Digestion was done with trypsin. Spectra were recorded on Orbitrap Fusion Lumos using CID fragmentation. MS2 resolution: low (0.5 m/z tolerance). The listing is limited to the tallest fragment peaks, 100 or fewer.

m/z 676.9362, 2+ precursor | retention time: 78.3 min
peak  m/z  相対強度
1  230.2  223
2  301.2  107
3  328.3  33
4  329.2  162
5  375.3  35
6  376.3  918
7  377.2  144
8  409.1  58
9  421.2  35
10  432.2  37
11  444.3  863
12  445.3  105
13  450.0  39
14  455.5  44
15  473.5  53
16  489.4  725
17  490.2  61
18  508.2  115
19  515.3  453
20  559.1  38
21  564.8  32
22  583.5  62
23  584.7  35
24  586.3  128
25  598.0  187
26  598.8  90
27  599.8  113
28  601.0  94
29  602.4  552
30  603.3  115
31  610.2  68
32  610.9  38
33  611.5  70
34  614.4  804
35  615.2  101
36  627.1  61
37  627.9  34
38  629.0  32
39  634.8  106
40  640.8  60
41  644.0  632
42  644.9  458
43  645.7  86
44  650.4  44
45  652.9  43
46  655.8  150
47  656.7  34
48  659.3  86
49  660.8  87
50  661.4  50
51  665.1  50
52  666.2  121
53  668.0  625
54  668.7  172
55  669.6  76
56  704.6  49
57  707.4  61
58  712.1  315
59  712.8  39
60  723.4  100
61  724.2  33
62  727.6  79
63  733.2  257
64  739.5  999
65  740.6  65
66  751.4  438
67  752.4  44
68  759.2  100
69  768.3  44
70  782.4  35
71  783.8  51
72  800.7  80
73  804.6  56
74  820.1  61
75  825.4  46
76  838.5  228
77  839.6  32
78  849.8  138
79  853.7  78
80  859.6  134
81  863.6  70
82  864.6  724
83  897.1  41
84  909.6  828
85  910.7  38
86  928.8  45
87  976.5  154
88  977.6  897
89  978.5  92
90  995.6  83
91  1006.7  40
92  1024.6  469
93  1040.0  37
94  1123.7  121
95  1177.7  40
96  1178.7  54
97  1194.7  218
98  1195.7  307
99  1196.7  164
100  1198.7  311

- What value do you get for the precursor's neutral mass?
  1351.858 Da, which is the difference m/z − 1.00728 multiplied by 2.

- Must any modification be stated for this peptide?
  Yes. Reportable: a TMT 6/10/11-plex tag on the N-terminus and a TMT 6/10/11-plex tag on K8.

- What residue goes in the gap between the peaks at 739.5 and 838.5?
  They sit 99.0 apart, and that matches valine (V) (residue mass 99.1).

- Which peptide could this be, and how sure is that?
  (+229.16)-VDAVHLLK(+229.16) (prob. 0.99)

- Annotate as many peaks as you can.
  376.3	y1
489.4	y2
602.4	y3
739.5	y4
838.5	y5
909.6	y6
1024.6	y7
329.2	b1
444.3	b2
515.3	b3
614.4	b4
751.4	b5
864.6	b6
977.6	b7
301.2	a1
723.4	a5
668.0	parent-H2O 2+
377.2	y1 13C
445.3	b2 13C
490.2	y2 13C
603.3	y3 13C
615.2	b4 13C
740.6	y4 13C
752.4	b5 13C
839.6	y5 13C
910.7	y6 13C
978.5	b7 13C

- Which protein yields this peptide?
  RNA-binding protein 12 (RBM12, Q9NTZ6), residues 329 to 336.

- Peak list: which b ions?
  b1, b2, b3, b4, b5, b6 and b7.